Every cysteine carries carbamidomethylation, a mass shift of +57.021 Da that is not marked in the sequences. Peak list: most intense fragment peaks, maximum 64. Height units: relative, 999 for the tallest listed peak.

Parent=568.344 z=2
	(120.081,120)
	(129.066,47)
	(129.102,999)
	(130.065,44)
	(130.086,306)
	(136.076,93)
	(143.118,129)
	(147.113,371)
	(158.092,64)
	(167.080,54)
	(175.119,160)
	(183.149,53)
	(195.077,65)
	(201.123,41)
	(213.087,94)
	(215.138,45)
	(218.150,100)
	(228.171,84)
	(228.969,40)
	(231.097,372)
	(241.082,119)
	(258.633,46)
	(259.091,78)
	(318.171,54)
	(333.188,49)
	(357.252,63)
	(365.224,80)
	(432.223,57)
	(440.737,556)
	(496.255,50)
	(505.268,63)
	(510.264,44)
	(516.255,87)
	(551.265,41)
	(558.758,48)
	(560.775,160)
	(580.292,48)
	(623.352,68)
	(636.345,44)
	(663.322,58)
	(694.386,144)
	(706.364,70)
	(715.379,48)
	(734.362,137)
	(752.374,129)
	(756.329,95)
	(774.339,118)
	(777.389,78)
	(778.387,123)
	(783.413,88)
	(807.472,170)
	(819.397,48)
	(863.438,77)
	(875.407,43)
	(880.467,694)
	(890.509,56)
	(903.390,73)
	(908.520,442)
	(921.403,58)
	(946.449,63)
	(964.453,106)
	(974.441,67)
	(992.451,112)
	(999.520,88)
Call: VKTLALTAYR (confidence 0.99)
Modified residues: none; Chemical formula: C52H90N14O14; Share of listed intensity explained: 16%; Bond coverage: 6 of 9; Stretches of unproven order: V1-K2, T7-Y9
Ions assigned:
	(120.081,120) = none
	(129.066,47) = none
	(129.102,999) = none
	(130.065,44) = none
	(130.086,306) = none
	(136.076,93) = Imm-Y
	(143.118,129) = none
	(147.113,371) = none
	(158.092,64) = y1-NH3
	(167.080,54) = none
	(175.119,160) = y1
	(183.149,53) = none
	(195.077,65) = none
	(201.123,41) = none
	(213.087,94) = none
	(215.138,45) = none
	(218.150,100) = none
	(228.171,84) = b2
	(228.969,40) = none
	(231.097,372) = none
	(241.082,119) = none
	(258.633,46) = none
	(259.091,78) = none
	(318.171,54) = none
	(333.188,49) = none
	(357.252,63) = none
	(365.224,80) = none
	(432.223,57) = none
	(440.737,556) = none
	(496.255,50) = none
	(505.268,63) = none
	(510.264,44) = y4
	(516.255,87) = none
	(551.265,41) = none
	(558.758,48) = none
	(560.775,160) = none
	(580.292,48) = none
	(623.352,68) = y5
	(636.345,44) = none
	(663.322,58) = none
	(694.386,144) = y6
	(706.364,70) = none
	(715.379,48) = none
	(734.362,137) = none
	(752.374,129) = none
	(756.329,95) = none
	(774.339,118) = none
	(777.389,78) = none
	(778.387,123) = none
	(783.413,88) = none
	(807.472,170) = y7
	(819.397,48) = none
	(863.438,77) = none
	(875.407,43) = none
	(880.467,694) = none
	(890.509,56) = y8-H2O
	(903.390,73) = none
	(908.520,442) = y8
	(921.403,58) = none
	(946.449,63) = none
	(964.453,106) = none
	(974.441,67) = none
	(992.451,112) = none
	(999.520,88) = none

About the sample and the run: Sample conditions: organism: Metallosphaera javensis; material: whole cells; treatment: none (host monoculture). Proteolytic enzyme: trypsin. For these measurements the instrument was Orbitrap Exploris 480 and fragmentation was done by HCD.